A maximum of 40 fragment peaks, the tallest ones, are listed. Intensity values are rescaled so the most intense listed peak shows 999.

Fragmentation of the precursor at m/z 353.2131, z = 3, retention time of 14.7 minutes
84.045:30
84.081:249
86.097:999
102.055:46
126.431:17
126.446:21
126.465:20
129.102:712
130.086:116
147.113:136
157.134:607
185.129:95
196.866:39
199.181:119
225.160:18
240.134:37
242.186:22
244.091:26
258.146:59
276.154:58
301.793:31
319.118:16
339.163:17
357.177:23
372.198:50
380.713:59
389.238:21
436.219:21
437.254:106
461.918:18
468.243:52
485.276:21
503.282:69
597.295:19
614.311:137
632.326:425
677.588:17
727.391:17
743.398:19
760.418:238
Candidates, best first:
#1 ALLKENLEK | near certain
Molecular formula: C47H84N12O15
Monoisotopic mass: 1056.6179 Da
Cleavages seen: 7 of 8
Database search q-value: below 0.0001
Protein: Aspartate aminotransferase (SMACR_08142, A0A8S8ZH96)
Position in protein: 357-365
Precursor neutral mass: 1056.617 Da
Stretches of unproven order: A1-L2
Interpreted peaks:
84.045:30 imm. E-H2O
84.081:249 imm. K-NH3
86.097:999 imm. L/I
102.055:46 imm. E
126.431:17 unknown
126.446:21 unknown
126.465:20 unknown
129.102:712 y1-H2O
130.086:116 y1-NH3
147.113:136 y1
157.134:607 a2
185.129:95 b2
196.866:39 unknown
199.181:119 unknown
225.160:18 unknown
240.134:37 unknown
242.186:22 int LK
244.091:26 int EN
258.146:59 y2-H2O
276.154:58 y2
301.793:31 unknown
319.118:16 unknown
339.163:17 unknown
357.177:23 int ENL
372.198:50 y6-NH3 2+
380.713:59 y6 2+
389.238:21 y3
436.219:21 unknown
437.254:106 y7 2+
461.918:18 unknown
468.243:52 unknown
485.276:21 y4-H2O
503.282:69 y4
597.295:19 unknown
614.311:137 y5-H2O
632.326:425 y5
677.588:17 unknown
727.391:17 unknown
743.398:19 y6-NH3
760.418:238 y6

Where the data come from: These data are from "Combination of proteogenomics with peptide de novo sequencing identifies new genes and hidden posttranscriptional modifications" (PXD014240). The sample derives from Sordaria macrospora. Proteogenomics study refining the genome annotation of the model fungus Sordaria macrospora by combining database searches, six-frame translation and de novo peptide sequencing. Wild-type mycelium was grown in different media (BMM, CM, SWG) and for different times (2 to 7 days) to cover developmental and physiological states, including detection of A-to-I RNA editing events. Sample conditions: strain: R19027 (wild type); genotype: wild type; genome: PRJNA391581; material: mycelium; time: 7 days; medium: BMM liquid medium; method: trypsin digestion, pH 8. Peptides were generated by digestion with trypsin.